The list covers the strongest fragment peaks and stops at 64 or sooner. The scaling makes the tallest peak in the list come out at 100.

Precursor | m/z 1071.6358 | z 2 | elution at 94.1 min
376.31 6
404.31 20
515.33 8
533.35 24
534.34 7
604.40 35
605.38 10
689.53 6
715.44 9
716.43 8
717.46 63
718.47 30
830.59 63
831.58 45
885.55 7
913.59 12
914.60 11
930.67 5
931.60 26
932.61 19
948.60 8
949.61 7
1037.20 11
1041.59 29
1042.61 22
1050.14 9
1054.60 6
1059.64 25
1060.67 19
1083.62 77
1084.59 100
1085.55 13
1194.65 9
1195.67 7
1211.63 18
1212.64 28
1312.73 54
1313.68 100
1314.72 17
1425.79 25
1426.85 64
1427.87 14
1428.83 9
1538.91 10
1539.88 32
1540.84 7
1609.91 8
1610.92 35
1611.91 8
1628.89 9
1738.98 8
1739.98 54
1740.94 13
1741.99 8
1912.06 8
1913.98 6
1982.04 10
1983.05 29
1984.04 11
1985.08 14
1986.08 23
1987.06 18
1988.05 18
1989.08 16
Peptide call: [TMTpro]-VEALITQPTGIAEIAVGR
How sure: 90%
Other candidates: none found
Modified residues: a TMTpro tag on the N-terminus; Elemental formula: C89[13C]7H165N23[15N]2O29; Explained intensity: 49%; Bonds covered: 9 of 17; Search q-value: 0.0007; Species: Streptomyces formicae; Precursor neutral mass: 2141.257 Da; Order not fixed by the main ion series: P8-T9, G10-I11, A12-R18
Ion assignments:
| m/z | ion |
|---|---|
| 1083.62 | y11 |
| 830.59 | b5 |
| 717.46 | b4 |
| 1312.73 | y13 |
| 604.40 | b3 |
| 1610.92 | b13-NH3 |
| 718.47 | b4 13C |
| 1041.59 | b7-H2O |
| 931.60 | b6 |
| 1425.79 | y14 |
| 1059.64 | b7 |
| 533.35 | b2 |
| 404.31 | b1 |
| 1060.67 | b7 13C |
| 932.61 | b6 13C |
| 1211.63 | y12 |
| 1427.87 | b11 |
| 913.59 | b6-H2O |
| 605.38 | b3 13C |
| 1538.91 | y15 |
| 1428.83 | b11 13C |
| 715.44 | y7 |
| 1194.65 | y12-NH3 |
| 1609.91 | y16 |
| 515.33 | y5 or b2-H2O |
| 1738.98 | y17 |
| 1611.91 | b13-NH3 13C |
| 1195.67 | y12-NH3 13C |
| 534.34 | b2 13C |
| 885.55 | y9 |
| 376.31 | a1 |
| 689.53 | a4 |

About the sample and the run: The sample under study is from Streptomyces formicae. Sample conditions: material: whole-cell biomass; medium: SFM agar; time: 5 days growth. Proteins were cut into peptides with trypsin. Acquisition: CID on Orbitrap Eclipse. Fragment tolerance: 0.5 m/z.